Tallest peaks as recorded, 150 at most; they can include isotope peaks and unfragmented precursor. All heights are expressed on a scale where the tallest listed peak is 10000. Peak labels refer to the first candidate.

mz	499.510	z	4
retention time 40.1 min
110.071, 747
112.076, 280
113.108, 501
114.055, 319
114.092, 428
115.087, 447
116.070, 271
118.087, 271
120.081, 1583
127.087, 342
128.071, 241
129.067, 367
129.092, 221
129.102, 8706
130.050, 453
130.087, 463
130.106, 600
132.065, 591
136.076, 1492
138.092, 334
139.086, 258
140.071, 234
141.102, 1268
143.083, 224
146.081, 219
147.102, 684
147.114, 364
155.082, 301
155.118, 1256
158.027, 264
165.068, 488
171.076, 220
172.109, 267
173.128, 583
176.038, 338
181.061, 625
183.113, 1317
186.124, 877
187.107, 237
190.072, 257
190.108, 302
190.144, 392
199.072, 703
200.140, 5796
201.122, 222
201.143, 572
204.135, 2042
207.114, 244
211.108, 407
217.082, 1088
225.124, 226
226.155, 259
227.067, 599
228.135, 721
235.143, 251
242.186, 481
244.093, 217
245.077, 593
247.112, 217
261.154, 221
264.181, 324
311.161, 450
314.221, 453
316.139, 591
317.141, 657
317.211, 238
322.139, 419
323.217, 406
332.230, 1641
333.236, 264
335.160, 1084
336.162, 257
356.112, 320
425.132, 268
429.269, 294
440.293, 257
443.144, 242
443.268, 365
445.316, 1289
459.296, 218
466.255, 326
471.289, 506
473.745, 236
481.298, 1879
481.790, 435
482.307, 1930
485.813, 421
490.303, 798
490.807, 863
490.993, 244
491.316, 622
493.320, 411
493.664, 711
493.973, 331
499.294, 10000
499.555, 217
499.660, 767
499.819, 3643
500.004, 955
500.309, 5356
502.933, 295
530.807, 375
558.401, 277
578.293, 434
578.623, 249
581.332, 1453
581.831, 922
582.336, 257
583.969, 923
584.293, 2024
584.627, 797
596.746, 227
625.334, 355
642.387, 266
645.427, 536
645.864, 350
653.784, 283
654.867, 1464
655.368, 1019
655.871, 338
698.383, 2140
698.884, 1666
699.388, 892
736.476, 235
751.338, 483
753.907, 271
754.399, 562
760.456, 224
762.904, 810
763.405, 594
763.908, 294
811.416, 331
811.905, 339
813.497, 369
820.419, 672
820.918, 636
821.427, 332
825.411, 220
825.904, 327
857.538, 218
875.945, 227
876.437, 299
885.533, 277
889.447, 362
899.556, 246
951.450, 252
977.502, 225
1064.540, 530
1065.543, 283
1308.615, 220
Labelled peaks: y1 = 147.11, y2 = 204.14, y3 = 332.23, y4 = 445.32, y5 = 558.40, y6 = 645.43, y6++ = 323.22, y7 = 760.46, y10++ = 530.81, y11++ = 581.33, y12++ = 654.87, y13++ = 698.38, y14++ = 762.90, y15++ = 820.42, b2 = 228.14, y1-H2O = 129.10, y1-NH3 = 130.09, y2-H2O = 186.12, y2-NH3 = 187.11, y3-H2O = 314.22, y12-H2O++ = 645.86, y14-H2O++ = 753.91, y14-NH3++ = 754.40, y15-H2O++ = 811.42, y15-NH3++ = 811.91, y16-NH3++ = 875.95, b2-NH3 = 211.11, a2 = 200.14, imm(F) = 120.08, y1-H2O isotope = 130.11, a2 isotope = 201.14, y3 isotope = 333.24, y11++ isotope = 581.83, y11++ 2nd isotope = 582.34, y12++ isotope = 655.37, y12++ 2nd isotope = 655.87, y13++ isotope = 698.88, y13++ 2nd isotope = 699.39, y14++ isotope = 763.41, y14++ 2nd isotope = 763.91, y15++ isotope = 820.92, y15++ 2nd isotope = 821.43
ID: NLQDESFTRGSDSLIKGK
Certainty: 99%
PTMs: none; Molecular formula: C84H139N25O31; Explained intensity: 39%; Bond coverage: 14 of 17; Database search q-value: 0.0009; Protein: Prohibitin-2 (PHB2, Q99623); Stretches of unproven order: N1-L2, R9-S11

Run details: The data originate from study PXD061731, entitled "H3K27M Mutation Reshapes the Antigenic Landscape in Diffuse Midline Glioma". This sample is of Homo sapiens origin. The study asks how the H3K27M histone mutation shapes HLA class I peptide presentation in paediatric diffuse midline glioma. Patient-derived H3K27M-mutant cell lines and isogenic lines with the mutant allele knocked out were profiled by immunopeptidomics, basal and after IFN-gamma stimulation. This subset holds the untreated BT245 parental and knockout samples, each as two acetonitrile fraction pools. The sample: strain: BT245; material: cells; genotype: H3K27M knockout (mutant H3F3A allele disrupted); health: diffuse midline glioma, H3K27-altered; treatment: untreated; medium: tumour stem medium; extract: HLA class I immunoprecipitation (W6/32). Digestion: none; peptides measured without protease treatment. Mass spectrometer Orbitrap Exploris 480, fragmentation HCD.